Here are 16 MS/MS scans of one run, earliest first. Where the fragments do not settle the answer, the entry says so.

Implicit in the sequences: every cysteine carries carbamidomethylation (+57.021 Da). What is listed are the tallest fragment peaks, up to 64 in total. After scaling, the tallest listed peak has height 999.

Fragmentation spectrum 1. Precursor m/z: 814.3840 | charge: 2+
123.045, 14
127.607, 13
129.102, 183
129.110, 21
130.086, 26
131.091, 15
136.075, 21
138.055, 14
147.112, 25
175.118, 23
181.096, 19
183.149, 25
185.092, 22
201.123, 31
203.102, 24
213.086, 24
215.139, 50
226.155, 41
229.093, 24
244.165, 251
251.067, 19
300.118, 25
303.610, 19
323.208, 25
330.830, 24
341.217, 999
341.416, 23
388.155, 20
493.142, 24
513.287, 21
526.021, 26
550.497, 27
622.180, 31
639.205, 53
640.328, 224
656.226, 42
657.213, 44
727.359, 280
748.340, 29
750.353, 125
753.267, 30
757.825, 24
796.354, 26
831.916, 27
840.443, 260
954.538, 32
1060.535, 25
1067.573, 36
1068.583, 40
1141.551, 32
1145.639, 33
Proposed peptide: ESDNNNIISPSDPPK with an M+1 precursor (99%)
Taxon: Mytilus edulis
Peak labels: 341.217 = y3 | 727.359 = y7 | 840.443 = y8 | 244.165 = y2 | 640.328 = y6 | 129.102 = y1-18 | 657.213 = b6-17 | 656.226 = b6-18 | 226.155 = y2-18 | 1068.583 = y10 13C | 1067.573 = y10 | 201.123 = internal IS | 130.086 = y1-17 | 323.208 = y3-18 | 147.112 = y1 | 300.118 = internal PSD | 229.093 = internal NN | 213.086 = internal DP | 185.092 = internal SP

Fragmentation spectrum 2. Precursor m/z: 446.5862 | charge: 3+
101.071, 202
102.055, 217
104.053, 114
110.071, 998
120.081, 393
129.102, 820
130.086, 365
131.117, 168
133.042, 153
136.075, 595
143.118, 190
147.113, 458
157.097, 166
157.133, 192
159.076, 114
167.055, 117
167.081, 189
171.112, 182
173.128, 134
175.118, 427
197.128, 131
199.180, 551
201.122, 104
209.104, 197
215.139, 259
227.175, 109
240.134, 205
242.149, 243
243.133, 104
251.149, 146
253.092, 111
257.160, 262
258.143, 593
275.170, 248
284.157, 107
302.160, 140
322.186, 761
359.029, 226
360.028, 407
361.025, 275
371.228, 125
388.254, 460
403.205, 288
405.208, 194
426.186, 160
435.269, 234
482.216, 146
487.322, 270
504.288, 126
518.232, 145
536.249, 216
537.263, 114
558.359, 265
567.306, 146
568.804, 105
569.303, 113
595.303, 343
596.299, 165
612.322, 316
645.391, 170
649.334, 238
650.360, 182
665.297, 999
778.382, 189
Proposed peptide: LAHLCPSAVLQK with an M+1 precursor (99%)
Taxon: Mytilus edulis
Peak labels: 110.071 = imm H | 129.102 = y1-18 | 322.186 = b3 | 258.143 = y2-17 | 388.254 = y3 | 147.113 = y1 | 130.086 = y1-17 | 595.303 = b5 | 487.322 = y4 | 558.359 = y5 | 257.160 = y2-18 | 275.170 = y2 | 435.269 = b4 | 101.071 = imm Q | 157.133 = a2 | 645.391 = y6 | 133.042 = imm C(cam) | 482.216 = internal AHLC | 567.306 = a5 | 371.228 = y3-17

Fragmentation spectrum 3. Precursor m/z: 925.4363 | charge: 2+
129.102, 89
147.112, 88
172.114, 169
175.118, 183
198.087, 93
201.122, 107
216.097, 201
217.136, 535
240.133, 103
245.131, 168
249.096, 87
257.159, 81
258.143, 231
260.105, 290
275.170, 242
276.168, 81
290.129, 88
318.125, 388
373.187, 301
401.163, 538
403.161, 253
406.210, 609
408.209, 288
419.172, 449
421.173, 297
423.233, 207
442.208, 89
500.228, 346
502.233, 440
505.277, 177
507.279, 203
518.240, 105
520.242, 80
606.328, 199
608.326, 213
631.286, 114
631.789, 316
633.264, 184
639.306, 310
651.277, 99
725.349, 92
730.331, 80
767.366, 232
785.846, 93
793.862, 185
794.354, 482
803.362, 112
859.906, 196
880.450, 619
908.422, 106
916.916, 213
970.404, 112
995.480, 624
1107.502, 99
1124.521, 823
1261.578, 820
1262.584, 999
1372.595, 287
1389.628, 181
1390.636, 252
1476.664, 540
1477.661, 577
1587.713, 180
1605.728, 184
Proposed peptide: MIQSQHEDLQSEFTR with an M+1 precursor (98%)
Taxon: Mytilus edulis
Peak labels: 1262.584 = y10 13C | 1124.521 = y9 | 1261.578 = y10 | 995.480 = y8 | 880.450 = y7 | 406.210 = y3-17 | 1477.661 = y12 13C | 1476.664 = y12 | 217.136 = a2 | 794.354 = y13-17^2 | 631.789 = y10^2 13C | 639.306 = y5 | 373.187 = b3 | 1372.595 = y11-17 | 1390.636 = y11 13C | 767.366 = y6 | 423.233 = y3 | 216.097 = internal QS | 793.862 = y13-18^2 | 175.118 = y1 | 1389.628 = y11 | 1587.713 = y13-17 | 245.131 = b2 | 631.286 = y10^2 | 1107.502 = y9-17 | 198.087 = internal QS-18 | 725.349 = b6 | 442.208 = b4-18 | 276.168 = y2 | 730.331 = y12-17^2

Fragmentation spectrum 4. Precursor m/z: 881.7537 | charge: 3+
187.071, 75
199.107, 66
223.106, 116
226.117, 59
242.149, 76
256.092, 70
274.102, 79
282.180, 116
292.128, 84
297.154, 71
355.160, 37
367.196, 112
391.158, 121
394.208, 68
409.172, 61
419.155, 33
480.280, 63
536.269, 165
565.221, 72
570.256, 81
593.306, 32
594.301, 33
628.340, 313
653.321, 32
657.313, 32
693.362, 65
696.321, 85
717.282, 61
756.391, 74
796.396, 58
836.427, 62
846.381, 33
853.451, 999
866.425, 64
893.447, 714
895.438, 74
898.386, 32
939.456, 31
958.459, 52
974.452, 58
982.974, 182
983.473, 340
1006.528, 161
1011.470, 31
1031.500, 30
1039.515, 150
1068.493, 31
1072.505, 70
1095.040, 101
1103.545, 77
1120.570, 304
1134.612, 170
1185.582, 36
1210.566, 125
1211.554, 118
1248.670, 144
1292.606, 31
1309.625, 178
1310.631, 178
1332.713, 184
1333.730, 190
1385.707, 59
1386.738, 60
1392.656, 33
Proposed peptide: ADSYQISFSEEHKNLPSGSYQVR with an M+1 precursor (99%)
Taxon: Mytilus edulis
Peak labels: 893.447 = y8 | 983.473 = y17^2 13C | 1120.570 = y10 | 982.974 = y17^2 | 1006.528 = y9 | 1039.515 = y18^2 | 1248.670 = y11 | 1095.040 = y19-17^2 | 274.102 = b3 | 1103.545 = y19^2 | 187.071 = b2 | 565.221 = b5 | 256.092 = b3-18 | 693.362 = y12^2 | 796.396 = y7 | 974.452 = y17-17^2 | 419.155 = b4-18 | 939.456 = y16^2

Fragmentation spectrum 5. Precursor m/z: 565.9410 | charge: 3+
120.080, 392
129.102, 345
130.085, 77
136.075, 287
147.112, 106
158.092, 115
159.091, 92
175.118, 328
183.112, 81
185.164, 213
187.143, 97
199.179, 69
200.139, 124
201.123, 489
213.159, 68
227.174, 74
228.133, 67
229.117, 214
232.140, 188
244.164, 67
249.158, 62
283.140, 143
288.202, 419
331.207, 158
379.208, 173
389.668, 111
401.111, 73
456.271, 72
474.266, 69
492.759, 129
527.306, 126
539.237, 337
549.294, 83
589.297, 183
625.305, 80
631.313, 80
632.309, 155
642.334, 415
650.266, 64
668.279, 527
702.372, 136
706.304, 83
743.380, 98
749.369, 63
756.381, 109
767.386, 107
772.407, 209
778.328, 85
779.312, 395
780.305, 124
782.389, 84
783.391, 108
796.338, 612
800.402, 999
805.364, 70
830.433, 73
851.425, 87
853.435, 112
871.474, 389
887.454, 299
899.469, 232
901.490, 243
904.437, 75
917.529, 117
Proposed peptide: RLWADTGVQECFGR with an M+1 precursor (99%)
Taxon: Mytilus edulis
Peak labels: 800.402 = b7 | 796.338 = y6 | 668.279 = y5 | 642.334 = b5 | 779.312 = y6-17 | 120.080 = imm F | 871.474 = a8 | 539.237 = y4 | 175.118 = y1 | 899.469 = b8 | 772.407 = a7 | 232.140 = y2 | 379.208 = y3 | 527.306 = b4 | 200.139 = internal VQ-28 | 158.092 = y1-17 | 389.668 = y6-18^2 | 783.391 = b7-18 13C | 743.380 = b6 | 159.091 = imm W | 778.328 = y6-18 | 782.389 = b7-18 | 625.305 = b5-17 | 456.271 = b3 | 228.133 = internal VQ | 650.266 = y5-18

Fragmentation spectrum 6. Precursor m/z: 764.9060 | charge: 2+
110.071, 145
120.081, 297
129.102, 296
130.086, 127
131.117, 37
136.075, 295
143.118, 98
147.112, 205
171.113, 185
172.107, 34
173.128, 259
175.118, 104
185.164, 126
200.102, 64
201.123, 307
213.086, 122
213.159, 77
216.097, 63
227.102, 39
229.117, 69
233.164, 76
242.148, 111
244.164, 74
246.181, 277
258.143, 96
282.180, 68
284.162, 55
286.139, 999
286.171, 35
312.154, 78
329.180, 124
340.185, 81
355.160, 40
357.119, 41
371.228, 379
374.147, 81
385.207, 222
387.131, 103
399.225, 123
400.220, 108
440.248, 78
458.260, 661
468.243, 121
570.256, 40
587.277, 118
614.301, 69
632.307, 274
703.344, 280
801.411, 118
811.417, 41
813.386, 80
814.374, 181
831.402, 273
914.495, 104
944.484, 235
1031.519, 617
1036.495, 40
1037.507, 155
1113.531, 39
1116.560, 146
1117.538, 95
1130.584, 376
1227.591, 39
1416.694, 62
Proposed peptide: AVLQSDITLPAEDR with an M+1 precursor (80%)
Peak labels: 171.113 = b2 | 1116.560 = y10 | 801.411 = y7 | 587.277 = y5 | 175.118 = y1 | 914.495 = y8 | 143.118 = a2 | 614.301 = y11-17^2 | 811.417 = b8-17 | 570.256 = y5-17 | 1227.591 = y11-17

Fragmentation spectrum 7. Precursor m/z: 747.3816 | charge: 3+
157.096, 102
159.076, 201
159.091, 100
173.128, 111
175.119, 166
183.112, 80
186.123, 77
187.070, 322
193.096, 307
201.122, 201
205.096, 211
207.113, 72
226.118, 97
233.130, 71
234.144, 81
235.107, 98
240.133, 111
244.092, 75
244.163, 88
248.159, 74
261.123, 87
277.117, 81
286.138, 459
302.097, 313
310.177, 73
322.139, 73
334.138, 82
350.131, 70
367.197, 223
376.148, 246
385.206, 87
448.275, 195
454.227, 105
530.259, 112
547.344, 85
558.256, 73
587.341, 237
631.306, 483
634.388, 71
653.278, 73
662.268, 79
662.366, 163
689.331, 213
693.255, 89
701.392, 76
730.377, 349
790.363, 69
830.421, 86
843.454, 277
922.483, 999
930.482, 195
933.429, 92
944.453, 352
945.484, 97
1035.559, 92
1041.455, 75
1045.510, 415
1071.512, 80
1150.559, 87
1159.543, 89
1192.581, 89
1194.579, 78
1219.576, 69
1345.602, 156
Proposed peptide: VGEVVM(+15.99)DDSQKIPYDVTLSK with an M+1 precursor (98%)
Taxon: Mytilus edulis
Peak labels: 922.483 = y8 | 631.306 = b6 | 286.138 = b3 | 376.148 = internal PYD | 367.197 = b4-18 | 448.275 = y4 | 662.366 = y6 | 157.096 = b2 | 1035.559 = y9 | 385.206 = b4 | 547.344 = y5 | 234.144 = y2

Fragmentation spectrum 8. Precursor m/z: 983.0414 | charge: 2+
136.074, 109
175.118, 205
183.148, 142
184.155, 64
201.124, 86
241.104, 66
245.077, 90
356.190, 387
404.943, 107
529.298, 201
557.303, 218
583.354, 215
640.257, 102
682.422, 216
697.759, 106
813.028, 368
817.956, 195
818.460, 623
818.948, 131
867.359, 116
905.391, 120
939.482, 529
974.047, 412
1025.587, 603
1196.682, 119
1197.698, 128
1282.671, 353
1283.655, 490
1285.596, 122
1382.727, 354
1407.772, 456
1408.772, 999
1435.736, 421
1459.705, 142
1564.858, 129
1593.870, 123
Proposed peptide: LSEARPIGDLTEVPLPTR with an M+1 precursor (90%)
Taxon: Mytilus edulis
Peak labels: 1408.772 = y13 13C | 818.460 = y15^2 13C | 1025.587 = y9 | 939.482 = b9 | 1407.772 = y13 | 974.047 = precursor-17^2 | 356.190 = y3-17 | 1282.671 = b12 | 557.303 = b5 | 682.422 = y6 | 583.354 = y5 | 175.118 = y1 | 817.956 = y15^2 | 201.124 = b2

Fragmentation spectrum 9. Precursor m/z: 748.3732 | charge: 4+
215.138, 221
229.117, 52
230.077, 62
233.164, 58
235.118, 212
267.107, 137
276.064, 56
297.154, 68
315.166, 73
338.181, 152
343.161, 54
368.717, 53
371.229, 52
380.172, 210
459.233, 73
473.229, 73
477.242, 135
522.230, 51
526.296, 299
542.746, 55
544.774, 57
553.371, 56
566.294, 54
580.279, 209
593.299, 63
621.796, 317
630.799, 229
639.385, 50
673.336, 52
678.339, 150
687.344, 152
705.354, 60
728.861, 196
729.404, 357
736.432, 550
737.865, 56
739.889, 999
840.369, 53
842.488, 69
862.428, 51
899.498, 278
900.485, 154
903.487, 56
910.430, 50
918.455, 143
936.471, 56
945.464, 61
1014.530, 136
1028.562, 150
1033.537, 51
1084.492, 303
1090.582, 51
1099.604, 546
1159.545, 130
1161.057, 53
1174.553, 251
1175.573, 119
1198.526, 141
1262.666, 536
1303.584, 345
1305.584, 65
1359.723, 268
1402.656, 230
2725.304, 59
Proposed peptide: TIGDGIIHQSHVDTIVECDYPLHELK with an M+1 precursor (90%)
Peak labels: 736.432 = y6 | 1303.584 = y10 | 526.296 = y4 | 899.498 = y7 | 1174.553 = y9 | 1402.656 = y11 | 215.138 = b2 | 728.861 = b14-18^2 | 687.344 = b13^2 | 678.339 = b13-18^2 | 918.455 = b9-17 | 1014.530 = y8 | 477.242 = internal PLHE | 230.077 = internal GDG | 737.865 = b14^2 | 343.161 = internal IGDG | 368.717 = y6^2 | 371.229 = y3-18 | 639.385 = y5

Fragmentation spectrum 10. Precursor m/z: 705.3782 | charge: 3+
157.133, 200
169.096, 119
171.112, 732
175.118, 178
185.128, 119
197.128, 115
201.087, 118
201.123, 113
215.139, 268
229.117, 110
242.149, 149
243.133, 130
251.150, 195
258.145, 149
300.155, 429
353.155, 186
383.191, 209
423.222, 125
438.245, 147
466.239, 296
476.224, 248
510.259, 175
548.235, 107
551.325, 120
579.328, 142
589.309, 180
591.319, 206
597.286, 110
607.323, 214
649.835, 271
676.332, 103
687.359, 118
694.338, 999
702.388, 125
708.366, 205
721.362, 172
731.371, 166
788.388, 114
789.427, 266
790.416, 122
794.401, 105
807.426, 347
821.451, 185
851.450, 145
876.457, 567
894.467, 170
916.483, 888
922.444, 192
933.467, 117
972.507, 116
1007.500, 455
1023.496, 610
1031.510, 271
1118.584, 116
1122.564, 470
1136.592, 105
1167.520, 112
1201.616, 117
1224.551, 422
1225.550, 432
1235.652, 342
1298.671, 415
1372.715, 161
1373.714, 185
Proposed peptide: AVEIISQHLVTDLPSSFEK with an M+1 precursor (99%)
Taxon: Mytilus edulis
Peak labels: 694.338 = y6 | 171.112 = b2 | 1023.496 = y9 | 1122.564 = y10 | 300.155 = b3 | 807.426 = y7 | 1235.652 = y11 | 466.239 = internal ISQH | 922.444 = y8 | 353.155 = internal SQH | 1373.714 = y12 13C | 510.259 = y4 | 1372.715 = y12 | 258.145 = y2-18 | 423.222 = y3 | 597.286 = y5 | 548.235 = internal PSSFE | 794.401 = y14^2 | 676.332 = y6-18

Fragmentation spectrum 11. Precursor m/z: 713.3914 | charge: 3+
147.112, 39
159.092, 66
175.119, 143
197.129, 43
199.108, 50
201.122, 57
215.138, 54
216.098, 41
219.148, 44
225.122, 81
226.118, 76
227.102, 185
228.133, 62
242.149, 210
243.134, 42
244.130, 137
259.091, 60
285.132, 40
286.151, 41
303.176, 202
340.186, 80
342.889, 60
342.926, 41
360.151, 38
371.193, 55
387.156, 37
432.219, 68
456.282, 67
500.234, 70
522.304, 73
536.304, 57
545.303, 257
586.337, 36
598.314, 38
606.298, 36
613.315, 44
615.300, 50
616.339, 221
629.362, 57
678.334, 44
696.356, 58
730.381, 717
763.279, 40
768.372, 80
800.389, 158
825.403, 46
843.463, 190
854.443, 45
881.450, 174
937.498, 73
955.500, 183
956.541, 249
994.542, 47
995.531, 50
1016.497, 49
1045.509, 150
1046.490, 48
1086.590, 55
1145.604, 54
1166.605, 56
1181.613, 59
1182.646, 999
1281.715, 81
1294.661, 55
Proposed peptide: LQEEIDKVPELINAIEQR with an M+1 precursor (99%)
Taxon: Mytilus edulis
Peak labels: 1182.646 = y10 | 730.381 = y6 | 545.303 = y4 | 956.541 = y8 | 616.339 = y5 | 242.149 = b2 | 303.176 = y2 | 843.463 = y7 | 227.102 = internal PE | 955.500 = b8 | 175.119 = y1 | 244.130 = internal DK | 1281.715 = y11 | 225.122 = b2-17 | 340.186 = internal PEL | 937.498 = b8-18 | 500.234 = b4 | 432.219 = y3 | 456.282 = internal IDKV | 228.133 = internal IN | 259.091 = internal EE | 1181.613 = b10 | 371.193 = b3 | 215.138 = internal EI-28 | 199.108 = internal PE-28 | 613.315 = b5 | 197.129 = internal VP | 243.134 = internal EI | 286.151 = y2-17

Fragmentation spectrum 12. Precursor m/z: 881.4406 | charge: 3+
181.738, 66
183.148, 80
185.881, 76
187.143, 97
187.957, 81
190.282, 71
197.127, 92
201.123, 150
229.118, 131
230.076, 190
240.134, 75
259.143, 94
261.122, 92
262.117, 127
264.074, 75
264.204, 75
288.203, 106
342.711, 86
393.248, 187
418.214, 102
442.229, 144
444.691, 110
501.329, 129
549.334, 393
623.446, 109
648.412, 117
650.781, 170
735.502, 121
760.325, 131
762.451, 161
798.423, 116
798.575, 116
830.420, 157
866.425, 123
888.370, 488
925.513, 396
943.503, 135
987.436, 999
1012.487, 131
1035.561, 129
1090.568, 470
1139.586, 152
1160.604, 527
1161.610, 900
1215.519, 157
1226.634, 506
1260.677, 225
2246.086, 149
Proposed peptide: KDESNNAEVVESLSDVYNVGVFVK with an M+1 precursor (90%)
Taxon: Mytilus edulis
Peak labels: 987.436 = b9 | 1226.634 = y11 | 888.370 = b8 | 925.513 = y8 | 549.334 = y5 | 393.248 = y3 | 762.451 = y7 | 648.412 = y6 | 444.691 = b8^2 | 197.127 = y3^2

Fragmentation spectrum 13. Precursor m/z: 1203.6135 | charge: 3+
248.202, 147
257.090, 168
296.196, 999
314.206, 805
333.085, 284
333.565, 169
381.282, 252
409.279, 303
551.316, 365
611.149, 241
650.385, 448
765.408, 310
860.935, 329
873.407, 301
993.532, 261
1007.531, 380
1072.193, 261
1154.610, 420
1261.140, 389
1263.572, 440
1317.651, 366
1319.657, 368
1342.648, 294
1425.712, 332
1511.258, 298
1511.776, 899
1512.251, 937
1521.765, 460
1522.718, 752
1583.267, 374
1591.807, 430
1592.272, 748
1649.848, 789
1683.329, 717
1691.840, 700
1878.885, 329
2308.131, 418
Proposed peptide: LISLCGDNTITLWEINDKGENTILEDVKEFK with an M+1 precursor (85%)
Peak labels: 296.196 = b3-18 | 314.206 = b3 | 1649.848 = y14 | 1521.765 = y13 | 650.385 = y5 | 1261.140 = y21^2 | 1007.531 = y8 | 551.316 = y4 | 765.408 = y6 | 409.279 = b4-18 | 873.407 = b8 | 1511.258 = y26^2 | 333.085 = internal CGD

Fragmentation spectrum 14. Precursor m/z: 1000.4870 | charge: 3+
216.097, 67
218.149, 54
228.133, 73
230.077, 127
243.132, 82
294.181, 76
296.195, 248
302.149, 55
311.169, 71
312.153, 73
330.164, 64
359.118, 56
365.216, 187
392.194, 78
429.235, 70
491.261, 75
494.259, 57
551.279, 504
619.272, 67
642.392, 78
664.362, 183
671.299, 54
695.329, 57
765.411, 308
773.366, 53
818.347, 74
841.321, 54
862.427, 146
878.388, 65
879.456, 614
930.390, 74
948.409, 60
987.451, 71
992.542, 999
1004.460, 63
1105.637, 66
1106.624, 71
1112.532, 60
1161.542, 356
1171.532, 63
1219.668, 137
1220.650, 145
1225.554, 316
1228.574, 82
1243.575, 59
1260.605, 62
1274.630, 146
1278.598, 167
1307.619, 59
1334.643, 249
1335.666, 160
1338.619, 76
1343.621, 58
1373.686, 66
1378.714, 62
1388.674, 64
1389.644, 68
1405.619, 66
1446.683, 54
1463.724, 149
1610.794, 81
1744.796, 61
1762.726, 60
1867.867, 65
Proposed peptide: LSIETNDETKEQ(+0.98)FEDNIINTIGEFAK (60%) / LSIETN(+0.98)DETKEQFEDNIINTIGEFAK (20%) / LSIETNDETKEQFEDN(+0.98)IINTIGEFAK (10%) / LSIETNDETKEQFEDNIINTIGEFAK with an M+1 precursor (5%)
Taxon: Mytilus edulis
Peak labels (top candidate): 992.542 = y9 | 879.456 = y8 | 551.279 = y5 | 765.411 = y7 | 296.195 = b3-18 | 365.216 = y3 | 664.362 = y6 | 1463.724 = y13 | 862.427 = y8-17 | 1219.668 = y11 | 230.077 = internal ND | 243.132 = internal IE | 1228.574 = y21^2 | 1610.794 = y14 | 312.153 = internal SIE-18 | 228.133 = internal NI | 1389.644 = b12 | 216.097 = internal TN | 1105.637 = y10 | 330.164 = internal SIE | 1171.532 = y20^2 | 1004.460 = b17^2 | 1260.605 = b11 | 1243.575 = b11-17 | 1343.621 = y23^2 | 494.259 = y4 | 695.329 = b12^2 | 359.118 = internal NDE | 218.149 = y2 | 1446.683 = y13-17 | 773.366 = b7

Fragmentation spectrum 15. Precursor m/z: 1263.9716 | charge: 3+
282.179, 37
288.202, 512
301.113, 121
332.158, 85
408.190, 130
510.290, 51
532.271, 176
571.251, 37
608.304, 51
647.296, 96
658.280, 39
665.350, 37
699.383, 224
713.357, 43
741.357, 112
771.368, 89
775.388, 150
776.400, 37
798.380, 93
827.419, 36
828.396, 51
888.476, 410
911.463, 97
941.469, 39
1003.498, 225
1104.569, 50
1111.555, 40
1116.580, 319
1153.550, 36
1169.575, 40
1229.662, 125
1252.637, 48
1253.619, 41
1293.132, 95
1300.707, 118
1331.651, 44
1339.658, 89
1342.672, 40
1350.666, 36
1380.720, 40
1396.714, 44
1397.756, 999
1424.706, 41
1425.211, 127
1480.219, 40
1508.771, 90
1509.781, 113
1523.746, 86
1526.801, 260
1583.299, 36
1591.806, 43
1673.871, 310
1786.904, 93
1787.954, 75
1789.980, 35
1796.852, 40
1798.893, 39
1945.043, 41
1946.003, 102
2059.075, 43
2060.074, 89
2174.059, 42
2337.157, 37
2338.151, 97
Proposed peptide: ISPFYYGLGIQNVYDN(+0.98)GTIFEPAILDIKDEDLR (60%)
Peak labels: 1397.756 = y12 | 288.202 = y2 | 888.476 = y7 | 1116.580 = y9 | 1673.871 = y14 | 1526.801 = y13 | 1003.498 = y8 | 699.383 = y12^2 | 532.271 = y4 | 775.388 = y6 | 408.190 = internal PFY | 1425.211 = y25^2 | 1229.662 = y10 | 1300.707 = y11 | 1509.781 = y13-17 | 741.357 = internal PFYYGL | 2338.151 = y20 | 647.296 = y5 | 1786.904 = y31-17^2 | 1508.771 = y13-18 | 2060.074 = y18 | 771.368 = b6 | 332.158 = internal SPF | 608.304 = b5 | 510.290 = internal PAILD | 828.396 = b7 | 1331.651 = y23-17^2 | 1396.714 = y24^2 | 1591.806 = y28^2 | 1945.043 = y17 | 1380.720 = y12-17 | 1169.575 = y20^2 | 941.469 = b8 | 571.251 = internal PFYY | 282.179 = internal PAI | 1583.299 = y28-17^2

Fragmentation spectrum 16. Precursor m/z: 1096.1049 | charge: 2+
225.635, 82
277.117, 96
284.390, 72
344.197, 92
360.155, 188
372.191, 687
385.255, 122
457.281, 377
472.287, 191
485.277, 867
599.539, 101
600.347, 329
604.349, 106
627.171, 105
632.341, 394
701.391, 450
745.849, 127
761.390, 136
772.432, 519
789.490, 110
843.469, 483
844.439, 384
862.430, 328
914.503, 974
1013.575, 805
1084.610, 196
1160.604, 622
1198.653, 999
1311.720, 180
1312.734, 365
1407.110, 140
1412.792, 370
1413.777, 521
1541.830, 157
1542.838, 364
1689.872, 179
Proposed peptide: QLFLFETLNAVAAATGASPLR with an M+1 precursor (98%)
Taxon: Mytilus edulis
Peak labels: 1198.653 = y13 | 914.503 = y10 | 485.277 = b4-17 | 1013.575 = y11 | 372.191 = b3-17 | 1160.604 = b10-17 | 772.432 = y8 | 843.469 = y9 | 701.391 = y7 | 632.341 = b5-17 | 1412.792 = y15 | 1542.838 = y16 13C | 600.347 = y6 | 862.430 = b7-17 | 1084.610 = y12 | 472.287 = y4 | 1541.830 = y16 | 761.390 = b6-17 | 385.255 = y3 | 277.117 = internal FE

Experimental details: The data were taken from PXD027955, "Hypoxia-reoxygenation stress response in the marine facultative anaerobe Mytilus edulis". The sample was obtained from Mytilus edulis. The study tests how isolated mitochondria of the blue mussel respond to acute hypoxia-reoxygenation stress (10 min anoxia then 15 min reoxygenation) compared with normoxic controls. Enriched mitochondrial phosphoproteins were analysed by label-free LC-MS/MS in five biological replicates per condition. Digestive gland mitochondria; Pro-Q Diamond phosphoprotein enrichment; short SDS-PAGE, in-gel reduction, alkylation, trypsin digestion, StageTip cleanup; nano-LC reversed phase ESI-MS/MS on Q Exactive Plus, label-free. Sample details: material: digestive gland mitochondria; extract: phosphoprotein enrichment; treatment: hypoxia-reoxygenation (10 min anoxia, 15 min reoxygenation). Digestion enzyme: trypsin.